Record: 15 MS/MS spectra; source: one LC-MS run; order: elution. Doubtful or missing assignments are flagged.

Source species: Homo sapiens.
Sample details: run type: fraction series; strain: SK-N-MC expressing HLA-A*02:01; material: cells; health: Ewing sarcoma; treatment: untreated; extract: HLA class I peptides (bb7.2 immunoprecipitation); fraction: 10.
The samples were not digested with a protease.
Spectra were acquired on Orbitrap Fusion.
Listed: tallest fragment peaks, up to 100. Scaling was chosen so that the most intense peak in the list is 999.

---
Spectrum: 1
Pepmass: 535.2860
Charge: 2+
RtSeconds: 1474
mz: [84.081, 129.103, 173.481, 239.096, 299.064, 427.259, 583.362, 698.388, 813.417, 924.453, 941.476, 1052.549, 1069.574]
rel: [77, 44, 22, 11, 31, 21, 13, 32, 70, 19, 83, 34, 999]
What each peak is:
427.259 → y4
583.362 → y5 +R
698.388 → y6 +D
813.417 → y7 +D
941.476 → y8 +Q
924.453 → y8-NH3
1069.574 → precursor
84.081 → immonium K-NH3
Interpretation: KQDDRPPLT
Confidence: high, 99%
Also possible: none found
Modified residues: none | Calculated mass: 1068.5564 Da

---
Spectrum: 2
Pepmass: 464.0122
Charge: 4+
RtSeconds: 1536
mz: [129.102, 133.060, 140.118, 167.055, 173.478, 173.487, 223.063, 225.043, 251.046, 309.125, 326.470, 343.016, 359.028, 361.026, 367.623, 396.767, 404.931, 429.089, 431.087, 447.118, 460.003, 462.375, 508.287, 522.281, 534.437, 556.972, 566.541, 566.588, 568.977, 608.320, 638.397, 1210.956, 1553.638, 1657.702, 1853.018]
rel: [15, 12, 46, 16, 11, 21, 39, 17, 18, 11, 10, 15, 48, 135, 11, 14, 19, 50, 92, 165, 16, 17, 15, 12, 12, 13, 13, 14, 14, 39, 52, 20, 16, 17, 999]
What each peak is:
133.060 → y1 +N
608.320 → y10(2+)
556.972 → y14(3+)
638.397 → b6
1853.018 → precursor
Interpretation: ALPLRSLTRQLVQDEN
Confidence: low, 55%
Also possible: none found

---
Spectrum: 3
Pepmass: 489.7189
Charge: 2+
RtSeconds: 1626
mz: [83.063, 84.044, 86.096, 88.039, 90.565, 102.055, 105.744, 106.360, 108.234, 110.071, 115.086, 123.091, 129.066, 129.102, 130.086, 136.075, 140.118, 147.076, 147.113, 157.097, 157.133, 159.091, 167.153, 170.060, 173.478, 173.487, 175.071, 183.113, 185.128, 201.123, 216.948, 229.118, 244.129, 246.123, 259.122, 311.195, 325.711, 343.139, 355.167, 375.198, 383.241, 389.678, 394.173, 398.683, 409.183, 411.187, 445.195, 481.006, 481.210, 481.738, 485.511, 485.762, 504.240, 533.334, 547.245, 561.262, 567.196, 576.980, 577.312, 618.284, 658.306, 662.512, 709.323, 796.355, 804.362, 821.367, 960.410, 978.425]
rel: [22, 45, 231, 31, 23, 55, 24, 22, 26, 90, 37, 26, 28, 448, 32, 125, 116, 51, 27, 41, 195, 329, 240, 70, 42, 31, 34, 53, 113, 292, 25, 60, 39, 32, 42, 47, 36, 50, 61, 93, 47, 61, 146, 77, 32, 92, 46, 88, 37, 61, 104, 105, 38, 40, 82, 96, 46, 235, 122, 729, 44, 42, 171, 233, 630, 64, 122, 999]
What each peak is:
375.198 → y3 +ERA
504.240 → y4 +E
561.262 → y5 +G
618.284 → y6 +G
804.362 → y7 +W
175.071 → b2 +SS
445.195 → b8(2+)
394.173 → y7-NH3(2+)
343.139 → b3-H2O
147.076 → a2
978.425 → precursor
84.044 → immonium E-H2O
102.055 → immonium E
159.091 → immonium W
Interpretation: SSWGGEERA
Confidence: high, 98%
Also possible: none found
Modified residues: none | Calculated mass: 977.4203 Da

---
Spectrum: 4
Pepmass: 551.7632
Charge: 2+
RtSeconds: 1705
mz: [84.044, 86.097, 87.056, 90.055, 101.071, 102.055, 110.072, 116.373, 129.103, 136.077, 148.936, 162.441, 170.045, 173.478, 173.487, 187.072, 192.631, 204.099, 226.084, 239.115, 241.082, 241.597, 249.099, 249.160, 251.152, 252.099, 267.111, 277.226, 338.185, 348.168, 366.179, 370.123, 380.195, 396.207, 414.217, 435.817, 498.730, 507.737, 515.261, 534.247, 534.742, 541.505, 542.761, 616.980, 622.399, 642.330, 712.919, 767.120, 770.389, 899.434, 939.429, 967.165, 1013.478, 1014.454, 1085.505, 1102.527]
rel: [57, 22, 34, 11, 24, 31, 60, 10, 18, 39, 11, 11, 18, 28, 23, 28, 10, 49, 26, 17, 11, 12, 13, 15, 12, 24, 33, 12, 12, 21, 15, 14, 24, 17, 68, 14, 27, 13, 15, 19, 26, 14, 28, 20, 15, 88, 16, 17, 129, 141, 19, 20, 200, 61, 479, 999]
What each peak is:
90.055 → y1 +A
204.099 → y2 +N
414.217 → b3 +YIH
642.330 → b5 +EV
770.389 → b6 +Q
899.434 → b7 +E
1013.478 → b8 +N
187.072 → y2-NH3
396.207 → b3-H2O
498.730 → b8-NH3(2+)
249.160 → a2
542.761 → precursor-H2O(2+)
1102.527 → precursor
348.168 → internal-HEV-H2O
366.179 → internal-HEV
380.195 → internal-IHE
84.044 → immonium E-H2O
86.097 → immonium L/I
87.056 → immonium N
101.071 → immonium Q
102.055 → immonium E
110.072 → immonium H
136.077 → immonium Y
Interpretation: YIHEVQENA
Confidence: fairly high, 90%
Also possible: none found
Modified residues: none | Calculated mass: 1101.5091 Da

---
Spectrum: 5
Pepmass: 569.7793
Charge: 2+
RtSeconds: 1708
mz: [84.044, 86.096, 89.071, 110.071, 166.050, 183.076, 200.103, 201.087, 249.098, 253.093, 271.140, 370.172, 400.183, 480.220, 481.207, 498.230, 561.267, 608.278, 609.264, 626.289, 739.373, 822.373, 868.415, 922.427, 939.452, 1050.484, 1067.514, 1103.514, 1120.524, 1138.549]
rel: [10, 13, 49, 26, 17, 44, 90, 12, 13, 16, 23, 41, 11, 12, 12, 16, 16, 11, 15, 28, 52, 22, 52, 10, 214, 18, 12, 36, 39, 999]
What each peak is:
370.172 → y3 +HDV
498.230 → y4 +Q
626.289 → y5 +Q
739.373 → y6 +L
868.415 → y7 +E
939.452 → y8 +A
1067.514 → y9 +Q
200.103 → b2 +AQ
271.140 → b3 +A
400.183 → b4 +E
480.220 → y4-H2O
481.207 → y4-NH3
608.278 → y5-H2O
609.264 → y5-NH3
922.427 → y8-NH3
1050.484 → y9-NH3
183.076 → b2-NH3
561.267 → precursor-NH3(2+)
1138.549 → precursor
84.044 → immonium E-H2O
86.096 → immonium L/I
110.071 → immonium H
Interpretation: AQAELQQHDV
Confidence: high, 99%
Also possible: none found
Modified residues: none | Calculated mass: 1137.5415 Da

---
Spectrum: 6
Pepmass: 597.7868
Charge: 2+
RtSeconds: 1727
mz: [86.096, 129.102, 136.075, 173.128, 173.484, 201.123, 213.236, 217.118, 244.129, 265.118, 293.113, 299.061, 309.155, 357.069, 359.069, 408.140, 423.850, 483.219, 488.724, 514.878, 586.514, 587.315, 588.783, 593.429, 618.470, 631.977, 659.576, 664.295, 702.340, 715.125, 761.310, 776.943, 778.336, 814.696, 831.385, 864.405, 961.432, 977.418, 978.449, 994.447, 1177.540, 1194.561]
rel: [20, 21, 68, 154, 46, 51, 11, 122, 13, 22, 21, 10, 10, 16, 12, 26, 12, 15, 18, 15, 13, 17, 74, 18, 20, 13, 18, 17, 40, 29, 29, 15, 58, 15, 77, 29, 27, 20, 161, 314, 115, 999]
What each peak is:
217.118 → y2 +PT
587.315 → y5 +KQN
702.340 → y6 +D
831.385 → y7 +E
994.447 → y8 +Y
201.123 → b2 +SL
864.405 → b7
978.449 → b8 +N
977.418 → y8-NH3
488.724 → y8-H2O(2+)
961.432 → b8-NH3
173.128 → a2
588.783 → precursor-H2O(2+)
1194.561 → precursor
244.129 → internal-DK
265.118 → internal-YE-CO
293.113 → internal-YE
408.140 → internal-YED
86.096 → immonium L/I
136.075 → immonium Y
Interpretation: SLYEDKQNPT
Confidence: high, 99%
Also possible: none found
Modified residues: none | Calculated mass: 1193.5564 Da

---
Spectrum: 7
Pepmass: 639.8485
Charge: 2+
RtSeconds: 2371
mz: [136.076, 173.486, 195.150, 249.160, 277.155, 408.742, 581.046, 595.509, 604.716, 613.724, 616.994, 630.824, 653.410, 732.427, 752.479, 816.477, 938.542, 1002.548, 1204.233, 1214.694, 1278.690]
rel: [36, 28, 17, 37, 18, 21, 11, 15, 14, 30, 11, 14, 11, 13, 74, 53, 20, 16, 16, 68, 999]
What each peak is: none made
Interpretation: no reliable match

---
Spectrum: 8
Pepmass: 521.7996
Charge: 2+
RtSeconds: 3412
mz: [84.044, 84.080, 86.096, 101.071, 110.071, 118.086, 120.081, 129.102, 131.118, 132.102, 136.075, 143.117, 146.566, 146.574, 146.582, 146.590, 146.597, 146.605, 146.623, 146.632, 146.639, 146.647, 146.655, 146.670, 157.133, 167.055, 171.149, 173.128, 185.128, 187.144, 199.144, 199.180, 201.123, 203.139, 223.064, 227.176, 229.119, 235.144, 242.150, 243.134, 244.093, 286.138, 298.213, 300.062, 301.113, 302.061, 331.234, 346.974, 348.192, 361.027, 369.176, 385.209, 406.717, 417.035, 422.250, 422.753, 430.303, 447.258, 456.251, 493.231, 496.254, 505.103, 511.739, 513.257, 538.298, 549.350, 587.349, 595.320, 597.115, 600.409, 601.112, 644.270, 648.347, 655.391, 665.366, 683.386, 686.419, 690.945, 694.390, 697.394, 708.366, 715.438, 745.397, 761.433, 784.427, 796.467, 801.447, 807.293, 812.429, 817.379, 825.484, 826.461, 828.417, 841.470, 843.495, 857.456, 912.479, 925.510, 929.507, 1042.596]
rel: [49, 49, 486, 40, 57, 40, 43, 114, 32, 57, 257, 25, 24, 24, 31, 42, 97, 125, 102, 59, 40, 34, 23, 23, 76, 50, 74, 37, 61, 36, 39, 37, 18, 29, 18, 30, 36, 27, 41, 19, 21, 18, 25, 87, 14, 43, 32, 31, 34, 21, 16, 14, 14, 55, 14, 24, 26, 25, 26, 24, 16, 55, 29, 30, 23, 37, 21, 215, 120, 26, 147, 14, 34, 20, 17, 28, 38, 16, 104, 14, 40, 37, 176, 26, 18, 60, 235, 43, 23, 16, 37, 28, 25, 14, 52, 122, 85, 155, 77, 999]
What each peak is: none made
Interpretation: none found
Several fragments fit a peptide of similar m/z: ALYVGYTRV (2+, m/z 521.29): y1 118.086, b2 185.128, b3 348.192, b4 447.258, y4 538.298, y5 595.320, y6 694.390, y7 857.456

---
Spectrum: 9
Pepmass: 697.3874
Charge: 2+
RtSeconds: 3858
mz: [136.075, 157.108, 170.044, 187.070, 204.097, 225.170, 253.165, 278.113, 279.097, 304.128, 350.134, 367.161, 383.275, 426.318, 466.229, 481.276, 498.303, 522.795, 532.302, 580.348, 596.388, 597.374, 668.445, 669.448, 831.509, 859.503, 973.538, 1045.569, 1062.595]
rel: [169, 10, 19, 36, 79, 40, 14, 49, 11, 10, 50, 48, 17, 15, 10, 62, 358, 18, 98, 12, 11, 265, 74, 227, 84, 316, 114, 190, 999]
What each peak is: none made
Interpretation: none found

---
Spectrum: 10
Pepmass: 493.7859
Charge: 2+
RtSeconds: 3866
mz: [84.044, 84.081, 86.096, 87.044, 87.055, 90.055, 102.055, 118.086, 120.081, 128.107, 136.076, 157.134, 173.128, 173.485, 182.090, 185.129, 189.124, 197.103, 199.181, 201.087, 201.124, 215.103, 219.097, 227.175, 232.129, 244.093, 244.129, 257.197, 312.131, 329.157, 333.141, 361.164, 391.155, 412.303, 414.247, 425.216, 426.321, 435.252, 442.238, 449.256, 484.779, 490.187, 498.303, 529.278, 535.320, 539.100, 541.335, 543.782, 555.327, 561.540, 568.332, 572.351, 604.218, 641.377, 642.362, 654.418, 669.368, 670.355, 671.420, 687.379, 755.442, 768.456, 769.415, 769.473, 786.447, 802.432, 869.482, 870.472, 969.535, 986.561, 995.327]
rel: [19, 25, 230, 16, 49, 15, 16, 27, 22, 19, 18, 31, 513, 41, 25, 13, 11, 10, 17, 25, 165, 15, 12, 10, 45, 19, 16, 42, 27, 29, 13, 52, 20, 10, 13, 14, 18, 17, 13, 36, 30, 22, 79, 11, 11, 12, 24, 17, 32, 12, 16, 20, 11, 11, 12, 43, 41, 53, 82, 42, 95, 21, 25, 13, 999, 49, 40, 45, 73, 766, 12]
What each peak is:
118.086 → y1 +V
232.129 → y2 +N
687.379 → y6
786.447 → y7 +V
201.124 → b2 +TV
755.442 → b7
869.482 → b8 +N
215.103 → y2-NH3
669.368 → y6-H2O
670.355 → y6-NH3
769.415 → y7-NH3
173.128 → a2
484.779 → precursor-H2O(2+)
986.561 → precursor
244.093 → internal-EN
84.044 → immonium E-H2O
86.096 → immonium L/I
87.055 → immonium N
102.055 → immonium E
Interpretation: TVVRGLENV
Confidence: medium, 80%
Also possible: none found

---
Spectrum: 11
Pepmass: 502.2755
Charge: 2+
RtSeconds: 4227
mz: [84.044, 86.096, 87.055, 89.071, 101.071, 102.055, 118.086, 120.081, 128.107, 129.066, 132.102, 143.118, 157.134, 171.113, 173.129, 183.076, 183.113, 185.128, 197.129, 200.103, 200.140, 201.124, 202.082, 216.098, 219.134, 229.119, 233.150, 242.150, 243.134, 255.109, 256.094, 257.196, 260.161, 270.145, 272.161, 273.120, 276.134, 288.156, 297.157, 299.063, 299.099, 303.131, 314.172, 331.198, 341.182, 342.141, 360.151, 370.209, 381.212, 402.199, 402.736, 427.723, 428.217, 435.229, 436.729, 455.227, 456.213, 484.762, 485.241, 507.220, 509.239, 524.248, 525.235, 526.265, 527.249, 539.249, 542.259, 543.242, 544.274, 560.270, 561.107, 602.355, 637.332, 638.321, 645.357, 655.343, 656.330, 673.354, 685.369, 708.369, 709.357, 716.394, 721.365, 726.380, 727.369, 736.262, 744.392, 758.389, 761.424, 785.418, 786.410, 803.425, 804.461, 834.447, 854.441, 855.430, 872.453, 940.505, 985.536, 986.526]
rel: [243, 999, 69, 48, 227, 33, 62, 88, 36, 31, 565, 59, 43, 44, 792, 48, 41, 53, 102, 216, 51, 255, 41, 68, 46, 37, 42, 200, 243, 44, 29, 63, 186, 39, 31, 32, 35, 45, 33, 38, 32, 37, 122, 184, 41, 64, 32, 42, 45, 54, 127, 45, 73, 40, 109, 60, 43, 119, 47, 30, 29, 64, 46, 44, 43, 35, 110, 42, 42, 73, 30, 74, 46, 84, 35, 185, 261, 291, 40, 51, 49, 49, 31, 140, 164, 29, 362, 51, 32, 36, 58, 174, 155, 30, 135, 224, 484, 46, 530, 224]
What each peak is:
132.102 → y1 +L
260.161 → y2 +Q
331.198 → y3 +A
602.355 → y6 +TGL
716.394 → y7 +N
803.425 → y8 +S
201.124 → b2 +SL
288.156 → b3 +S
402.199 → b4 +N
560.270 → b6 +TG
673.354 → b7 +L
744.392 → b8 +A
872.453 → b9 +Q
242.150 → y2-H2O
243.134 → y2-NH3
314.172 → y3-NH3
785.418 → y8-H2O
786.410 → y8-NH3
183.113 → b2-H2O
270.145 → b3-H2O
485.241 → b5-H2O
542.259 → b6-H2O
543.242 → b6-NH3
655.343 → b7-H2O
656.330 → b7-NH3
726.380 → b8-H2O
727.369 → b8-NH3
854.441 → b9-H2O
855.430 → b9-NH3
173.129 → a2
645.357 → a7
143.118 → internal-GL-CO
157.134 → internal-LA-CO
171.113 → internal-GL
185.128 → internal-LA
200.103 → internal-AQ
202.082 → internal-SN
216.098 → internal-NT
255.109 → internal-NTG-H2O
272.161 → internal-TGL
273.120 → internal-NTG
303.131 → internal-SNT
360.151 → internal-SNTG
370.209 → internal-GLAQ
84.044 → immonium Q-NH3
86.096 → immonium L/I
87.055 → immonium N
101.071 → immonium Q
Interpretation: SLSNTGLAQL
Confidence: high, 98%
Also possible: none found
Modified residues: none | Calculated mass: 1002.5346 Da

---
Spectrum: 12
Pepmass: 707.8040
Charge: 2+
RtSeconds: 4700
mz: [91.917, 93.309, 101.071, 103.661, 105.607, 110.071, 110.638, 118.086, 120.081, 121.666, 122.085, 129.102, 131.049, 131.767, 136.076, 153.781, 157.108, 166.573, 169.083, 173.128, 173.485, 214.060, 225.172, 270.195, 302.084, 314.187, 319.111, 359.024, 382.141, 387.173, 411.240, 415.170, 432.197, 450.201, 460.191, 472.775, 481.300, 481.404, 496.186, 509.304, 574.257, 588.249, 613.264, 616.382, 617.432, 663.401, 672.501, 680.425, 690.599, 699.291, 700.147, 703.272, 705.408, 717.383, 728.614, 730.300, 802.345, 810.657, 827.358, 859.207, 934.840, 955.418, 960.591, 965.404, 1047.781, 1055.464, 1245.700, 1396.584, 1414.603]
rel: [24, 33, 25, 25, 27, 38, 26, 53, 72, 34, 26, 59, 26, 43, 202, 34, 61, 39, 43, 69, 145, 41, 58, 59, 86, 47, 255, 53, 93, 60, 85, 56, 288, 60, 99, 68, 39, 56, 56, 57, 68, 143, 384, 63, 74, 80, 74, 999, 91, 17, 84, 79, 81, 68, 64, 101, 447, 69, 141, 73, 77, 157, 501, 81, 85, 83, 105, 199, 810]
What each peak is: none made
Interpretation: unassigned

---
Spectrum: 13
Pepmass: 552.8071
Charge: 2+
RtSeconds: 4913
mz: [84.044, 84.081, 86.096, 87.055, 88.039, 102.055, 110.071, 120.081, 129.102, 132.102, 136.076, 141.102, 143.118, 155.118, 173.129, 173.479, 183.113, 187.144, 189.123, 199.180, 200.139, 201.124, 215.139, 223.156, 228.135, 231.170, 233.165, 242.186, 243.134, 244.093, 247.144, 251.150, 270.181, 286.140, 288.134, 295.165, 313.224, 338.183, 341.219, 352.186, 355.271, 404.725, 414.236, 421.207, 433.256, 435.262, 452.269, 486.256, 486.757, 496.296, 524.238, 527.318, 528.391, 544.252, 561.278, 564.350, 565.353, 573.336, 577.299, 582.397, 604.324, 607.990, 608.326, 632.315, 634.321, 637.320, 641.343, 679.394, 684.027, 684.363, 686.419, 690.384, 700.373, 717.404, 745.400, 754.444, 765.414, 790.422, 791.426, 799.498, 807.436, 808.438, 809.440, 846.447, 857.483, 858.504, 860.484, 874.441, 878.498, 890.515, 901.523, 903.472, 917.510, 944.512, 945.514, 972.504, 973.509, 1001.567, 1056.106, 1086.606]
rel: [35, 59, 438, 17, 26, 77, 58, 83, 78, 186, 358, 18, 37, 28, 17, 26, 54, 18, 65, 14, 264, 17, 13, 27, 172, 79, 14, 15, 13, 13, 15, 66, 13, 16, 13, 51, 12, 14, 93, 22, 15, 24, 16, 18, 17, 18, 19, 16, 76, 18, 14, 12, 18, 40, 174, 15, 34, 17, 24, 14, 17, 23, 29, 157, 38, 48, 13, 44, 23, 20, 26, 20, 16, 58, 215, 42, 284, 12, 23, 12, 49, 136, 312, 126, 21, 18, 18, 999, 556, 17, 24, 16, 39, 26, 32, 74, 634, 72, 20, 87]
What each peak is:
132.102 → y1 +I
231.170 → y2 +V
561.278 → b5
632.315 → b6 +A
745.400 → b7 +L
874.441 → b8 +E
973.509 → b9 +V
544.252 → b5-NH3
604.324 → a6
717.404 → a7
846.447 → a8
945.514 → a9
84.044 → immonium E-H2O
86.096 → immonium L/I
88.039 → immonium D
102.055 → immonium E
120.081 → immonium F
Interpretation: RAFADALEVI
Confidence: fairly high, 90%
Also possible: none found
Modified residues: none | Calculated mass: 1103.5975 Da

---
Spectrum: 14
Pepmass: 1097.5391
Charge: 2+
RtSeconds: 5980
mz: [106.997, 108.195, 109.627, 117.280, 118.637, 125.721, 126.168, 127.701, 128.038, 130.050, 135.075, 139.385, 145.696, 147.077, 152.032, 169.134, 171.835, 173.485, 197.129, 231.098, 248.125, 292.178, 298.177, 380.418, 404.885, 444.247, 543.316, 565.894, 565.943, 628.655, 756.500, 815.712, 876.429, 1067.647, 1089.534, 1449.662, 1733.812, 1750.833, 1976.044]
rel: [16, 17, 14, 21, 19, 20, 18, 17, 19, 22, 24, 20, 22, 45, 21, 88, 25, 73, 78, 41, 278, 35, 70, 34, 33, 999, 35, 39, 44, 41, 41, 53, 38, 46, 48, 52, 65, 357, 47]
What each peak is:
147.077 → y1 +Q
248.125 → y2 +T
444.247 → y4 +PV
543.316 → y5 +V
876.429 → b8
1449.662 → b14
1750.833 → b17 +TTV
130.050 → y1-NH3
231.098 → y2-NH3
1733.812 → b17-NH3
169.134 → internal-VP-CO
197.129 → internal-VP
298.177 → internal-TVP
Interpretation: GLAEFNPFSETNAATTVPVTQ
Confidence: fairly high, 90%
Also possible: none found
Modified residues: none | Calculated mass: 2193.0590 Da

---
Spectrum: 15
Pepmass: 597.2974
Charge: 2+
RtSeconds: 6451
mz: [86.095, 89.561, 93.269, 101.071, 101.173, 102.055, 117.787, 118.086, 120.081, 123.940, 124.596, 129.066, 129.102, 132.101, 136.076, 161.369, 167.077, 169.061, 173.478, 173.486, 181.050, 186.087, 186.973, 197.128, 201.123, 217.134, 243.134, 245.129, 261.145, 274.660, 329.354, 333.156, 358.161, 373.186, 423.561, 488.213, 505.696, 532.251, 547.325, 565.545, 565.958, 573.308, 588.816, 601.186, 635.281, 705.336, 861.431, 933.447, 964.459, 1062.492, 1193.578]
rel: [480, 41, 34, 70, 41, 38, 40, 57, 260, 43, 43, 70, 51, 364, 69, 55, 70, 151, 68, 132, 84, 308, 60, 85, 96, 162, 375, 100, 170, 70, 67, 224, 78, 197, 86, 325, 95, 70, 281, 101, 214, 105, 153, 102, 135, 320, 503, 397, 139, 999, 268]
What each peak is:
132.101 → y1 +L
261.145 → y2 +E
861.431 → y7
186.087 → b2 +GQ
333.156 → b3 +F
705.336 → b6 +PFQ
933.447 → b8 +DI
1062.492 → b9 +E
243.134 → y2-H2O
169.061 → b2-NH3
1193.578 → precursor
217.134 → internal-FP-CO
245.129 → internal-FP
358.161 → internal-DIE
373.186 → internal-QFP
488.213 → internal-PFQD
86.095 → immonium L/I
101.071 → immonium Q
102.055 → immonium E
120.081 → immonium F
Interpretation: GQFPFQDIEL
Confidence: fairly high, 90%
Also possible: none found
Modified residues: none | Calculated mass: 1192.5764 Da